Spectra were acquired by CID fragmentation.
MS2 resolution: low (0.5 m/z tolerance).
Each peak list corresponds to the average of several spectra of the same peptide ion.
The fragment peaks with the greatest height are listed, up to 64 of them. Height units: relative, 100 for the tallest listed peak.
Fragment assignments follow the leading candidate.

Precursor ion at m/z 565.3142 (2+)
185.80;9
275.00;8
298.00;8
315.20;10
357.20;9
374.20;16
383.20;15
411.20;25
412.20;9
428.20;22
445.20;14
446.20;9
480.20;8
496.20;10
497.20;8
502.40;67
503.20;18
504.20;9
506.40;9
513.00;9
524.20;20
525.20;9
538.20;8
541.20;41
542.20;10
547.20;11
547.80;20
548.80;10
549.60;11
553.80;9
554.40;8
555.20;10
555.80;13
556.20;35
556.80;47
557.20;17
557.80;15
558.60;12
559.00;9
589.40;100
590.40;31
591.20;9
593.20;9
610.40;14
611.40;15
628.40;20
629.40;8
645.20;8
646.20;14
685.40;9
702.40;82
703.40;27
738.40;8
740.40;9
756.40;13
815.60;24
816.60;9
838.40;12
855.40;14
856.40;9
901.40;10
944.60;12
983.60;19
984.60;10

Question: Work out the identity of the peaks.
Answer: 275.00 -> y(2); 298.00 -> b(3)-NH3; 315.20 -> b(3); 357.20 -> y(3)-NH3; 374.20 -> y(3); 411.20 -> b(4)-NH3; 412.20 -> b(4)-NH3 isotope; 428.20 -> b(4); 445.20 -> y(4); 502.40 -> y(5); 503.20 -> y(5) isotope; 524.20 -> b(5)-NH3; 541.20 -> b(5); 542.20 -> b(5) isotope; 556.20 -> precursor-H2O^2; 589.40 -> y(6); 590.40 -> y(6) isotope; 610.40 -> b(6)-H2O; 628.40 -> b(6); 629.40 -> b(6) isotope; 685.40 -> b(7) or y(7)-NH3; 702.40 -> y(7); 703.40 -> y(7) isotope; 738.40 -> b(8)-H2O; 756.40 -> b(8); 815.60 -> y(8); 816.60 -> y(8) isotope; 838.40 -> b(9)-NH3; 855.40 -> b(9); 856.40 -> b(9) isotope; 944.60 -> y(9); 983.60 -> b(10); 984.60 -> b(10) isotope

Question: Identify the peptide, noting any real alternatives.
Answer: ANELLSGAVQK
Estimated probability: 0.99

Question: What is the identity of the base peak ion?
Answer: mz=589.40; ion=y(6); description=the last 6 residues (SGAVQK), charge 1+